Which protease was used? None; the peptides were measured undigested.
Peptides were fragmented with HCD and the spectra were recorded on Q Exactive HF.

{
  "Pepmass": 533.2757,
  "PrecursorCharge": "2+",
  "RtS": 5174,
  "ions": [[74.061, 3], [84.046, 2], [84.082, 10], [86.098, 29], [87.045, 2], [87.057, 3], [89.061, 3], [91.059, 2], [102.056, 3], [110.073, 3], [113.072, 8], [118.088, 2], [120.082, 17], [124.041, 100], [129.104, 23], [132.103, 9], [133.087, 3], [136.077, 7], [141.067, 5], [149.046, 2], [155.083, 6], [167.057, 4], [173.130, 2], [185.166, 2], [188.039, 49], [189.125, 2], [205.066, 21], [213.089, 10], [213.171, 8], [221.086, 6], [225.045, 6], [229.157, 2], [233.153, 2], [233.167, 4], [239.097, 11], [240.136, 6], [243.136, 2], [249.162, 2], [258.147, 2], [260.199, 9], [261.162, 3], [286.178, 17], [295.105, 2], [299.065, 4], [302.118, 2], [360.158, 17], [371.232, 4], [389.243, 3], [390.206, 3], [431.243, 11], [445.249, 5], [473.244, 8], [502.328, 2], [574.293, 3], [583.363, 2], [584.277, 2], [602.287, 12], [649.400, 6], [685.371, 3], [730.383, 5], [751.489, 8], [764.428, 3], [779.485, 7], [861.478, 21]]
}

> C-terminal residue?
Leucine or isoleucine, i.e. L/I.

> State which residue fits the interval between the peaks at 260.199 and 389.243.
The residue matching the gap of 129.044 is glutamate (E), residue mass 129.043.

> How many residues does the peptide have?
Its length is 9 residues.

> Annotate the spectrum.
84.046 Imm-E-H2O
84.082 Imm-K-NH3
86.098 Imm-L/I
102.056 Imm-E
120.082 Imm-F
132.103 y1
141.067 b2-CH4SO
205.066 b2
260.199 y2
302.118 b3
360.158 int(PDF)
371.232 y3-H2O
389.243 y3
390.206 int(FLE)
431.243 y7^2
473.244 int(PDFL)
502.328 y4
602.287 int(PDFLE)
649.400 y5
730.383 int(PDFLEK)
764.428 y6
861.478 y7

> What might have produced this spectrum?
GM[+15.9949]PDFLEKL 0.99

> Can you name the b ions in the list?
b2 and b3.

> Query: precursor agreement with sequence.
A theoretical m/z of 533.2679 puts the error at +14.6 ppm.

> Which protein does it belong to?
StAR-related lipid transfer protein 7, mitochondrial (STARD7, Q9NQZ5), residues 310 to 318.

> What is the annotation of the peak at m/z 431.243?
That's y7^2 at m/z 431.243, in other words the last 7 residues (PDFLEKL), charge 2+.